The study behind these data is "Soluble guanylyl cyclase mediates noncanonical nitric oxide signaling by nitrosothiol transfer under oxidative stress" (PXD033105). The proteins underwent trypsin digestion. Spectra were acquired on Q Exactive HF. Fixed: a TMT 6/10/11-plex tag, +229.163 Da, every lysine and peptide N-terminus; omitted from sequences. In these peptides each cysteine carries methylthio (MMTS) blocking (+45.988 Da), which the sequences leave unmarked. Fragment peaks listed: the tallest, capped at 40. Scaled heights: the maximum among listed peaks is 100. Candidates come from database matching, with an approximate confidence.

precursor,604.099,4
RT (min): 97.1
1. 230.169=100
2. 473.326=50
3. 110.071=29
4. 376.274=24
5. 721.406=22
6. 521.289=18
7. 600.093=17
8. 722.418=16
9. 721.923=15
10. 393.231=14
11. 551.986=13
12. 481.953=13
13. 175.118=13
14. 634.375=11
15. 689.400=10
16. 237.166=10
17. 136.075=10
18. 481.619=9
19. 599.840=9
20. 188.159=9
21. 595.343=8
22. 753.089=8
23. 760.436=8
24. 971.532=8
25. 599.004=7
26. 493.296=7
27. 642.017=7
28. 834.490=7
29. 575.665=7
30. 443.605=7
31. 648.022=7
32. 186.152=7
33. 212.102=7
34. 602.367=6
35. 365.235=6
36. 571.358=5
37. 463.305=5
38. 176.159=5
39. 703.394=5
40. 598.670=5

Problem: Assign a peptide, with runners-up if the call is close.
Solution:
1. YQLSIHKNPNASEPK: 99%

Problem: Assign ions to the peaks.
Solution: {"imm. H": 110.071, "imm. Y": 136.075, "internal NP": 212.102, "tag ion": 230.169, "y2^2": 237.166, "a1": 365.235, "y1": 376.274, "b1": 393.231, "b7^3": 443.605, "y2": 473.326, "b8^3": 481.619, "b8^3 13C": 481.953, "a2": 493.296, "b2": 521.289, "b10^3": 551.986, "b11^3": 575.665, "precursor-NH3^4": 599.840, "precursor-NH3^4 13C": 600.093, "y3": 602.367, "b3": 634.375, "y4": 689.400, "b4-H2O": 703.394, "b4": 721.406, "b8^2": 721.923, "y5": 760.436, "b5": 834.490}

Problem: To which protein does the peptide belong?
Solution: Sodium/potassium-transporting ATPase subunit alpha-1 (Atp1a1, Q8VDN2, Mus musculus), residues 488 to 502; it is shared, with other genes numbering 2.